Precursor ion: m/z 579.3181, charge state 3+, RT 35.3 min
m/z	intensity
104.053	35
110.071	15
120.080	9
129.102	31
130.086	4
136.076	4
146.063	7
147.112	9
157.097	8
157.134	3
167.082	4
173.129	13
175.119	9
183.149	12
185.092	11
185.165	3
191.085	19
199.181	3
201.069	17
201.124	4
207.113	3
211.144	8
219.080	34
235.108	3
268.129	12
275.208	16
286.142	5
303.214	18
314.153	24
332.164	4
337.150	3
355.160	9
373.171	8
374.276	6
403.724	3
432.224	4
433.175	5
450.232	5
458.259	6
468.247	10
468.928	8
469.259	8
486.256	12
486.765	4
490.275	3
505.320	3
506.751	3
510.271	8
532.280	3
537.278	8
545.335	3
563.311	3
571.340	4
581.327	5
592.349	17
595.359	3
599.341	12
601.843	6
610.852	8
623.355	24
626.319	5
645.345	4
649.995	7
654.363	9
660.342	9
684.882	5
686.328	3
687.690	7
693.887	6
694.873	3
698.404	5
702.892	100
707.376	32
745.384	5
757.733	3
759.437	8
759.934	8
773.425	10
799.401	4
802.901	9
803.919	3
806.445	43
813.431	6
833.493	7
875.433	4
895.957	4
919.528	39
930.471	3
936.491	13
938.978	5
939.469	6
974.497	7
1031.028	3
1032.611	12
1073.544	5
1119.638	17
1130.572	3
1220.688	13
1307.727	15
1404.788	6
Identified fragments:
147.112: y1 +K
275.208: y2 +K
374.276: y3 +V
505.320: y4 +M
592.349: y5 +S
707.376: y6 +D
806.445: y7 +V
403.724: y7(2+)
919.528: y8 +L
1032.611: y9 +L
1119.638: y10 +S
1220.688: y11 +T
610.852: y11(2+)
1307.727: y12 +S
654.363: y12(2+)
1404.788: y13 +P
702.892: y13(2+)
468.928: y13(3+)
759.437: y14(2+) +I
219.080: b2 +MS
332.164: b3 +I
129.102: y1-H2O
130.086: y1-NH3
601.843: y11-H2O(2+)
693.887: y13-H2O(2+)
201.069: b2-H2O
314.153: b3-H2O
799.401: b8-H2O
191.085: a2
157.097: internal-PS-CO
167.082: internal-PS-H2O
173.129: internal-SI-CO
183.149: internal-IP-CO
185.092: internal-PS
201.124: internal-SI
211.144: internal-IP
268.129: internal-PST-H2O
286.142: internal-PST
373.171: internal-PSTS
433.175: internal-VDSM
486.256: internal-PSTSL
599.341: internal-PSTSLL
104.053: M immonium
469.259: y13(3+) iso1
759.934: y14(2+) iso1
Likeliest peptide: MSIPSTSLLVDSMVKK
Probability correct: 99%
Other possibilities: none in contention
PTMs: none
Chemical formula: C75H134N18O24S2
Calculated mass: 1734.9260 Da
Share of listed intensity explained: 67%
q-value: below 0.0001
Protein match: Transcriptional regulator, MarR family (Amuc_2028, B2UP67)
Precursor neutral mass: 1734.932 Da
Order not shown by the fragments: M1-S2

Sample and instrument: Species: Akkermansia muciniphila ATCC BAA-835. Conditions of this sample: strain: MucT (ATCC BAA-835); material: cells; medium: basal medium; treatment: vehicle control; time: 12 h. Enzyme: trypsin. Setup: Orbitrap Exploris 480, HCD.